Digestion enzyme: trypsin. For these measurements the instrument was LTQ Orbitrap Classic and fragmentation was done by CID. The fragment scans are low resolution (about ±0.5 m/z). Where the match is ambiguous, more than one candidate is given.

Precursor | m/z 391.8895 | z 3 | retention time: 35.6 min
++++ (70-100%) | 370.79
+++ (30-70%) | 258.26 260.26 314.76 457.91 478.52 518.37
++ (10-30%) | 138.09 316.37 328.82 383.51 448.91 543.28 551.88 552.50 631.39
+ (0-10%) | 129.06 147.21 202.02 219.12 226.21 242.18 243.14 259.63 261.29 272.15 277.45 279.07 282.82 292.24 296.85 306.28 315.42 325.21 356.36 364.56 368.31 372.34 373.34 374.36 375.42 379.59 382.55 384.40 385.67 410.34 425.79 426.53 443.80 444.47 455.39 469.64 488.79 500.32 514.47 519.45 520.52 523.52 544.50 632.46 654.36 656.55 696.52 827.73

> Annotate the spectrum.
y_1-H2O+	129.06
y_1+	147.21
b_2+	219.12
y_2-H2O+	242.18
y_2+	260.26
b_5++	272.15
y_5++	316.37
b_6++	328.82
b_8-H2O++	448.91
b_8++	457.91
y_8++	478.52
y_4-H2O+	500.32
b_9++	514.47
y_4+	518.37
y_4+ 13C	519.45
b_5+	543.28
y_9++	551.88
y_5+	631.39
y_5+ 13C	632.46
b_6+	656.55

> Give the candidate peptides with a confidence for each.
AM(ox)KPVLEELK, 0.99

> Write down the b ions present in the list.
b2, b5, b6, b8 and b9.